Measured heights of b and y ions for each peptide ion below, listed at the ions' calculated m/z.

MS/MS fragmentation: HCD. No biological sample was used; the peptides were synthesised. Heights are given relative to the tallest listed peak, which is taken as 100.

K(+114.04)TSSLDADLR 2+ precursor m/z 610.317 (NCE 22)
175.119 : 6 (y1); 288.203 : 97 (y2); 344.193 : 49 (b2); 403.230 : 7 (y3); 431.225 : 17 (b3);
474.267 : 19 (y4); 518.257 : 8 (b4); 589.294 : 25 (y5); 631.341 : 19 (b5); 702.378 : 14 (y6);
746.368 : 13 (b6); 789.410 : 23 (y7); 817.405 : 5 (b7); 876.442 : 100 (y8); 932.432 : 59 (b8);
977.490 : 21 (y9); 1045.516 : 4 (b9)

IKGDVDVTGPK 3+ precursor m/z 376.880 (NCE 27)
147.113 : 5 (y1); 201.621 : 6 (y4++); 207.621 : 9 (b4++); 242.186 : 6 (b2); 244.166 : 31 (y2);
251.155 : 3 (y5++); 301.187 : 49 (y3); 314.669 : 10 (b6++); 358.203 : 3 (y7++); 402.235 : 100 (y4);
414.235 : 20 (b4); 501.303 : 32 (y5); 508.275 : 9 (y10++); 513.303 : 8 (b5); 616.330 : 24 (y6);
628.330 : 59 (b6); 727.398 : 7 (b7); 887.447 : 3 (y9)

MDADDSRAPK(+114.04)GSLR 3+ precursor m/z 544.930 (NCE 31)
175.119 : 3 (y1); 247.075 : 25 (b2); 318.112 : 4 (b3); 386.227 : 5 (y6++); 432.257 : 3 (y4);
499.796 : 2 (y8++); 543.312 : 38 (y9++); 600.826 : 23 (y10++); 658.339 : 28 (y11++); 693.858 : 88 (y12++);
751.371 : 100 (y13++); 771.447 : 4 (y6); 842.484 : 2 (y7)

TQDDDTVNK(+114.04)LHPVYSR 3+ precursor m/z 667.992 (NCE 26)
175.119 : 2 (y1); 230.114 : 26 (b2); 262.151 : 2 (y2); 311.171 : 2 (y5++); 345.140 : 5 (b3);
379.701 : 3 (y6++); 425.214 : 3 (y3); 460.167 : 3 (b4); 557.312 : 2 (y8++); 575.194 : 2 (b5);
614.333 : 12 (y9++); 621.336 : 25 (y5); 663.867 : 10 (y10++); 691.321 : 4 (b11++); 714.391 : 11 (y11++);
758.394 : 10 (y6); 771.905 : 13 (y12++); 829.418 : 21 (y13++); 871.478 : 4 (y7); 886.932 : 100 (y14++);
950.961 : 2 (y15++); 1227.659 : 1 (y9)

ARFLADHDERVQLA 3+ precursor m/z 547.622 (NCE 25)
203.139 : 17 (y2); 406.214 : 47 (b7++); 463.728 : 40 (b8++); 484.251 : 43 (y8++); 528.249 : 10 (b9++);
541.765 : 7 (y9++); 559.335 : 7 (b5); 586.367 : 5 (y5); 606.299 : 10 (b10++); 655.834 : 12 (b11++);
674.362 : 47 (b6); 707.360 : 8 (y12++); 715.410 : 18 (y6); 719.863 : 100 (b12++); 776.405 : 27 (b13++);
785.410 : 7 (y13++); 830.437 : 37 (y7)